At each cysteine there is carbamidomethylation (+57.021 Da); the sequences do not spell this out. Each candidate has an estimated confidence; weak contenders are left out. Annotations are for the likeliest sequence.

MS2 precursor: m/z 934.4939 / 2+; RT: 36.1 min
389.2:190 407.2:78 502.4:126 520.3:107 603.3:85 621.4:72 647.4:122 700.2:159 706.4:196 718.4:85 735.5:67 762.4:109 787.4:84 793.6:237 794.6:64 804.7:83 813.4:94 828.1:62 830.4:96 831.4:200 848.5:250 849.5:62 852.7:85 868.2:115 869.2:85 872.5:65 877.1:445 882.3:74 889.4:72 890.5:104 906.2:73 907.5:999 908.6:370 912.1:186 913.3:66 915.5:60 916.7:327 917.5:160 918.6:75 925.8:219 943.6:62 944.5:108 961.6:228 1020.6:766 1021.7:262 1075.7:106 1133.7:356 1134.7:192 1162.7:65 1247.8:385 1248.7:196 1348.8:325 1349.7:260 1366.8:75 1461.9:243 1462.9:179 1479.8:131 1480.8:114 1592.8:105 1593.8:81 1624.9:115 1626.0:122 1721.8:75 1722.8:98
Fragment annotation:
* 907.5 = y8
* 1020.6 = y9
* 877.1 = y15 2+
* 1247.8 = y11
* 908.6 = y8 M+1
* 1133.7 = y10
* 1348.8 = y12
* 1021.7 = y9 M+1
* 1349.7 = y12 M+1
* 848.5 = b7
* 1461.9 = y13
* 793.6 = y7
* 961.6 = b8
* 925.8 = prec-H2O 2+
* 831.4 = b7-NH3
* 706.4 = y6
* 1248.7 = y11 M+1
* 1134.7 = y10 M+1
* 389.2 = b3-H2O or y3
* 1462.9 = y13 M+1
* 1479.8 = b13
* 502.4 = y4
* 1626.0 = y14 M+1
* 1624.9 = y14
* 868.2 = y15-H2O 2+
* 1480.8 = b13 M+1
* 944.5 = b8-NH3
* 520.3 = b4
* 1075.7 = b9
* 1592.8 = b14
* 890.5 = y8-NH3
* 1722.8 = b15 M+1
* 830.4 = b7-H2O
* 603.3 = b5-H2O
* 718.4 = b6-NH3
* 1593.8 = b14 M+1
* 407.2 = b3
* 1721.8 = b15
* 1366.8 = b12
* 621.4 = b5
* 889.4 = y8-H2O
* 735.5 = b6
* 1162.7 = b10
* 794.6 = y7 M+1
* 849.5 = b7 M+1
* 943.6 = b8-H2O
Match: DKM(+31.99)LTNLINSGFILEK
Reliability: 80%
Measured neutral mass: 1866.973 Da

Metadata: Species: Mycobacterium tuberculosis variant bovis BCG. Peptides were generated by digestion with trypsin. The instrument was LTQ Orbitrap Velos Pro. Fragment masses are of low resolution, good to about 0.5 m/z.